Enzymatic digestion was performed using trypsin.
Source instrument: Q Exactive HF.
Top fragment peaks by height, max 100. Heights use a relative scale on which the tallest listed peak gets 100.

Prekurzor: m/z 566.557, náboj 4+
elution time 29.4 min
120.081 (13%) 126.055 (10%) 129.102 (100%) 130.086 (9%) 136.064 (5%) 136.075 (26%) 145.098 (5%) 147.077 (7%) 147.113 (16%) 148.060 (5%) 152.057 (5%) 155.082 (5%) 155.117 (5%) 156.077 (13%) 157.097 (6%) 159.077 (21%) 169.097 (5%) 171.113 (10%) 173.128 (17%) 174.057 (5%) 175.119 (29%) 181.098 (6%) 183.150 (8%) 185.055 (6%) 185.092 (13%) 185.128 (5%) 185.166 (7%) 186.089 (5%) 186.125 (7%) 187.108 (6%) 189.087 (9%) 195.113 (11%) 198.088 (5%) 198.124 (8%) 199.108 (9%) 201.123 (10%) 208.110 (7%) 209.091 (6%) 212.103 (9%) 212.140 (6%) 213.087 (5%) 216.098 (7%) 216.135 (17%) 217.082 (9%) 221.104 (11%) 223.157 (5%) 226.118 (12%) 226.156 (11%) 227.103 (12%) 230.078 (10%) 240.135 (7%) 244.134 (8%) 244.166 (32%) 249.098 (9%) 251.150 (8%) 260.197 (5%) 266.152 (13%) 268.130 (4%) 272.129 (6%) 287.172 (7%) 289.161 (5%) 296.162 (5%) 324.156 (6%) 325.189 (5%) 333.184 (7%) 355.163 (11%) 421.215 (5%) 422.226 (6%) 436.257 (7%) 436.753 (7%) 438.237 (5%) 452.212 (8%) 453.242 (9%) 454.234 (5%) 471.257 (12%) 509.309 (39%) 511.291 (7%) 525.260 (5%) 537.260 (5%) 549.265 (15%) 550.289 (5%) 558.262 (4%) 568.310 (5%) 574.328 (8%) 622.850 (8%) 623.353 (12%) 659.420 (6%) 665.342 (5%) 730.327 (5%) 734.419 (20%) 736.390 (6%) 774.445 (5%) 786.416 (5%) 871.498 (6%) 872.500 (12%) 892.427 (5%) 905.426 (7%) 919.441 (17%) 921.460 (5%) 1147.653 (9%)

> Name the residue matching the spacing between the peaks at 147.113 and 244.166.
The gap comes to 97.053. The residue that fits is proline (P), residue mass 97.053.

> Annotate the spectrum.
129.102: y1-H2O; 130.086: y1-NH3; 147.113: y1; 198.124: b2-H2O; 199.108: b2-NH3; 216.135: b2; 226.156: y2-H2O; 244.166: y2; 266.152: int(PPA); 287.172: b3; 296.162: int(PPT); 324.156: int(PPE); 333.184: b7++; 355.163: int(PEQ); 452.212: int(PPEQ); 453.242: b5-H2O; 454.234: b5-NH3; 471.257: b5; 509.309: y5; 511.291: int(PPTSK); 549.265: int(PPPEQ); 568.310: b6; 574.328: y11++; 622.850: y12++; 623.353: y12++ isotope; 734.419: y7; 1147.653: y11

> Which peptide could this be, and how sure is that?
1. SKAPSPPPEQPPTSKPQPPAPK 99%

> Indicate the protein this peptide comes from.
dihydrolipoyllysine-residue succinyltransferase (IFM60648_09278, A0ABQ1AZP9, Aspergillus lentulus), residues 192 to 213; the same sequence is also encoded elsewhere (other genes: 1).

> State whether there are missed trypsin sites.
No cut occurred after K2, so the count is 1.